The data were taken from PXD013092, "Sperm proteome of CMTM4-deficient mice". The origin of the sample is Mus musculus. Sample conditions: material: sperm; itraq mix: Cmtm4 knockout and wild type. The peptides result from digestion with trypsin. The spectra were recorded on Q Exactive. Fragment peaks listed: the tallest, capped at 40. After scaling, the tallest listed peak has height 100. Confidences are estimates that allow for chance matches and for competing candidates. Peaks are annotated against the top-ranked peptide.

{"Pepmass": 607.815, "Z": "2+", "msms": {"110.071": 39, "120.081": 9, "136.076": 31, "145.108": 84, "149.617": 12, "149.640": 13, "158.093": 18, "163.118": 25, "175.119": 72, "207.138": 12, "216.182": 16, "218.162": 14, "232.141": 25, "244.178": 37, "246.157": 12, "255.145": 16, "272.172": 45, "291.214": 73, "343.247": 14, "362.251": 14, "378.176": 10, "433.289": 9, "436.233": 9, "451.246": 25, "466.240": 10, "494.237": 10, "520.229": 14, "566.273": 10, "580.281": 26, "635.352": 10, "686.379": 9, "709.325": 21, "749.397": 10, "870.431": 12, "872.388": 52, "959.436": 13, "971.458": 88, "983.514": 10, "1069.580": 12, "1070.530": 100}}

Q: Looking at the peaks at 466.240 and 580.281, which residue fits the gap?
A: The two peaks differ by 114.041; this matches asparagine (N), residue mass 114.043.

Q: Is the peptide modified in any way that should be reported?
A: Yes. Modification entry: an iTRAQ 4-plex tag on the N-terminus.

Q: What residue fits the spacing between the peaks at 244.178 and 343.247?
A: Measured gap 99.069 versus residue mass 99.068: a match to valine (V).

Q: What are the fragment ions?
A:
| m/z | ion |
|---|---|
| 175.119 | y1 +R |
| 232.141 | y2 +G |
| 466.240 | y4 +AY |
| 580.281 | y5 +N |
| 709.325 | y6 +E |
| 872.388 | y7 +Y |
| 971.458 | y8 +V |
| 244.178 | b1 +[iTRAQ4plex]-V |
| 343.247 | b2 +V |
| 635.352 | b4 +YE |
| 749.397 | b5 +N |
| 158.093 | y1-NH3 |
| 378.176 | y3-NH3 |
| 216.182 | a1 |
| 136.076 | imm. Y |
| 145.108 | tag ion |

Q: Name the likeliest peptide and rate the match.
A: [iTRAQ4plex]-VVYENAYGR
P(correct): 0.99

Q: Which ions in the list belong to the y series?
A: y1, y2, y4, y5, y6, y7 and y8.

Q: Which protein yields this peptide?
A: Thioredoxin reductase 1, cytoplasmic (Txnrd1, Q9JMH6), residues 239 to 247.

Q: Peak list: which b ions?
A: b1, b2, b4 and b5.